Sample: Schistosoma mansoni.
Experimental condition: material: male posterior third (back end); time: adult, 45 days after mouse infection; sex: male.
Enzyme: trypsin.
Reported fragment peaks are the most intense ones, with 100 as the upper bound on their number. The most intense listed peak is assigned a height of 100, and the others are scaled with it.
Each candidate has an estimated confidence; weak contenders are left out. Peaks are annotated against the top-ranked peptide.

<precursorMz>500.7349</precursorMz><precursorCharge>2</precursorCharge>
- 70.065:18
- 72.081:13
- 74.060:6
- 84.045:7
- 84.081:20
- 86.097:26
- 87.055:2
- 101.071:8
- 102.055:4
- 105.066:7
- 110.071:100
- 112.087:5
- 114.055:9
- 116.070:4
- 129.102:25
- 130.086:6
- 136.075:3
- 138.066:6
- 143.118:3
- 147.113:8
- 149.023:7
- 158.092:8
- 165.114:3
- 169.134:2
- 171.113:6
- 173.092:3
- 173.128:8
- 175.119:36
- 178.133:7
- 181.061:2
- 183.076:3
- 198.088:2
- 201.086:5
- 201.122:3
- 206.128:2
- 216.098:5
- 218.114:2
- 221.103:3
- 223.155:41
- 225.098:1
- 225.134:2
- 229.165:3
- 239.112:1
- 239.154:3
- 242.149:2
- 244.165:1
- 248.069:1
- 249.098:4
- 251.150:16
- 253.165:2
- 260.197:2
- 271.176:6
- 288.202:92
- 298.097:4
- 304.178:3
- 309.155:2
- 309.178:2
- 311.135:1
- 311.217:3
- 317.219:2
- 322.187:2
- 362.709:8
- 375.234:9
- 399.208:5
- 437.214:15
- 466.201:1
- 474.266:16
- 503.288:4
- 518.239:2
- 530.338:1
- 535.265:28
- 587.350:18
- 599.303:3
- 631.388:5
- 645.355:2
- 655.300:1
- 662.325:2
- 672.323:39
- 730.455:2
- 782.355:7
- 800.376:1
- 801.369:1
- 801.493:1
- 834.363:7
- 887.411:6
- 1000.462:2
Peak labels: 175.12 y1 | 288.20 y2 | 375.23 y3 | 535.27 y4 | 672.32 y5 | 800.38 y6 | 887.41 y7 | 114.06 b1 | 201.09 b2 | 466.20 b4 | 158.09 y1-17 | 271.18 y2-17 | 518.24 y4-17 | 655.30 y5-17 | 183.08 b2-18 | 311.14 b3-18 | 173.09 a2 | 1000.46 prec | 173.13 internal-SI-28 | 198.09 internal-SQ-18 | 201.12 internal-SI | 216.10 internal-SQ | 248.07 internal-C(cam)S | 298.10 internal-HC(cam) | 84.05 imm(Q-17) | 86.10 imm(L/I) | 101.07 imm(Q) | 110.07 imm(H) | 112.09 imm(R-17)
Likeliest peptide: (ac)-ASQHC(cam)SIR
P(correct): 99%
Competing matches: -
Chemical formula: C39H65N15O14S | Calculated monoisotopic mass: 999.4556 Da | Error: -0.4 ppm | Backbone bonds with an ion: 7 of 7 | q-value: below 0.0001 | Protein: Putative pdz and lim domain protein (G4VPH8) | Precursor neutral mass: 999.455 Da